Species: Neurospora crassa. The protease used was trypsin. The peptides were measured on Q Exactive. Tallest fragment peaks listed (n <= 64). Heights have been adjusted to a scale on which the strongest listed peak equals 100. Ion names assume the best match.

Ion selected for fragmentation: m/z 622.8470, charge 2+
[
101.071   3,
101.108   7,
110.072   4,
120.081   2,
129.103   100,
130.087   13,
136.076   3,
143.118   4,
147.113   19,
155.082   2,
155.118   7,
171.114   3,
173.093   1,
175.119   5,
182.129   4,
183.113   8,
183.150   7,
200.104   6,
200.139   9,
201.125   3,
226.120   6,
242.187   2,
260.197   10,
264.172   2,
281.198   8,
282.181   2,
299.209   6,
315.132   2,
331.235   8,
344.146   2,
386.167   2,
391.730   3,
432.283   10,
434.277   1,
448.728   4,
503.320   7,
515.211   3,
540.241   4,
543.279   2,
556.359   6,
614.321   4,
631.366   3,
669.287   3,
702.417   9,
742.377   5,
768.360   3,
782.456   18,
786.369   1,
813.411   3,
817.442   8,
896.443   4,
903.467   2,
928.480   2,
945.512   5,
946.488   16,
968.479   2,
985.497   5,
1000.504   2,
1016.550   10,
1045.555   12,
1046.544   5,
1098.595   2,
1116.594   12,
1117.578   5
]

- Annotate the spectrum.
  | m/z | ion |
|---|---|
| 101.071 | Imm-Q |
| 101.108 | a1 |
| 129.103 | y1-H2O |
| 130.087 | y1-NH3 |
| 143.118 | internal AV-CO |
| 147.113 | y1 |
| 155.082 | internal AT-H2O |
| 171.114 | internal AV |
| 173.093 | internal AT |
| 182.129 | b2-H2O |
| 183.113 | b2-NH3 |
| 200.104 | internal AQ |
| 200.139 | b2 |
| 242.187 | y2-H2O |
| 260.197 | y2 |
| 281.198 | b3-H2O |
| 282.181 | b3-NH3 |
| 299.209 | b3 |
| 315.132 | internal DAQ |
| 331.235 | y3 |
| 344.146 | internal VED |
| 386.167 | internal DAQA |
| 432.283 | y4 |
| 448.728 | b9-H2O²⁺ |
| 503.320 | y5 |
| 543.279 | b5 |
| 614.321 | b6 |
| 702.417 | y7 |
| 742.377 | b7 |
| 813.411 | b8 |
| 817.442 | y8 |
| 896.443 | b9-H2O |
| 928.480 | y9-H2O |
| 946.488 | y9 |
| 968.479 | b10-NH3 |
| 985.497 | b10 |
| 1045.555 | y10 |
| 1116.594 | y11 |

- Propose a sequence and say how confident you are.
  KAVEDAQATALK (confident)

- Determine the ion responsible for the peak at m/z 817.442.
  Ion: y8. m/z: 817.442. Corresponds to the last 8 residues (DAQATALK), charge 1+.

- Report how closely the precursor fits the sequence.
  The calculated value is m/z 622.8459, and the resulting error is +1.8 ppm.

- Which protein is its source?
  Elongation factor 1-gamma (NCU03826, Q7S7R7), residues 124 to 135.